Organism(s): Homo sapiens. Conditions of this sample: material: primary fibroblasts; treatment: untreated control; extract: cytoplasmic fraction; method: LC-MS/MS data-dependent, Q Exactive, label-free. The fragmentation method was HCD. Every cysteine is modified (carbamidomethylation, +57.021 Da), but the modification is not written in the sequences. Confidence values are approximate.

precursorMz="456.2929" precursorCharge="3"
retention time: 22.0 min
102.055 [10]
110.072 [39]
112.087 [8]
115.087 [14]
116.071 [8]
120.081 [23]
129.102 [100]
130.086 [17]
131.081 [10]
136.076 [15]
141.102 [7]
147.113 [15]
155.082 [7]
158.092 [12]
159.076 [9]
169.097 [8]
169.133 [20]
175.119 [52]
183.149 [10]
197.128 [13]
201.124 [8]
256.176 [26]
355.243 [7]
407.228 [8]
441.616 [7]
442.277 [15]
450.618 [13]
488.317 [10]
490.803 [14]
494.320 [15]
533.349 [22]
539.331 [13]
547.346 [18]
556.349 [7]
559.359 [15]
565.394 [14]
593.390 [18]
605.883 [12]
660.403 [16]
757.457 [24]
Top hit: RVVRVPTATLVR
Certainty: very high
PTMs: none
Intensity explained: 48%
Order taken from the database: R4-V5
Peak assignments:
y1: 175.12
b2: 256.18
y7: 757.46
b2-NH3^2: 120.08
int VP-CO: 169.13
b10^2: 547.35
b5-NH3: 593.39
y6: 660.40
y5: 559.36
b4-NH3: 494.32
b9^2: 490.80
precursor-NH3^3: 450.62
int VP: 197.13
y11^2: 605.88
y1-NH3: 158.09
y4: 488.32
R-NH3 immonium: 112.09
y10^2: 556.35
b3: 355.24